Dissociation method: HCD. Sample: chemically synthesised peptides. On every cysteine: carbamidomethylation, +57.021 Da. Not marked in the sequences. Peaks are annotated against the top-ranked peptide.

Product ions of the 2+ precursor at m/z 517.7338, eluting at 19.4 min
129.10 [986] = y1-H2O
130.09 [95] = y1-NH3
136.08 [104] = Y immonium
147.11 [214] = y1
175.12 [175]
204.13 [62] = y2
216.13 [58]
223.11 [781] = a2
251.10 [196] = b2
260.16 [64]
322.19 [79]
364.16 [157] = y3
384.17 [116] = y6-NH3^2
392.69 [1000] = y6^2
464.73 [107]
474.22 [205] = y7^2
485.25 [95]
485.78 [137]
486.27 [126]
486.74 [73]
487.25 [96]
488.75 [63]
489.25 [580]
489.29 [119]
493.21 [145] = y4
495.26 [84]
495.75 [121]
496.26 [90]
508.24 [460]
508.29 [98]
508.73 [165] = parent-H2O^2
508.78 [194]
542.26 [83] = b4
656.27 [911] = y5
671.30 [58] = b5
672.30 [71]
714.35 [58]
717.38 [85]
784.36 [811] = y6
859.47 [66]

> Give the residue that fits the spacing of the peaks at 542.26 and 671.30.
The residue matching the gap of 129.04 is glutamate (E), residue mass 129.04.

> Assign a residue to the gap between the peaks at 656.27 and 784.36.
With a residue mass of 128.09, lysine (K) matches the gap of 128.09.

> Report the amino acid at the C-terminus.
K, lysine.

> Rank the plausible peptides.
SYKYECGK - 0.99

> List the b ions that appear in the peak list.
b2, b4 and b5.

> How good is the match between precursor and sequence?
Error in ppm: -0.8 (calculated m/z 517.7342).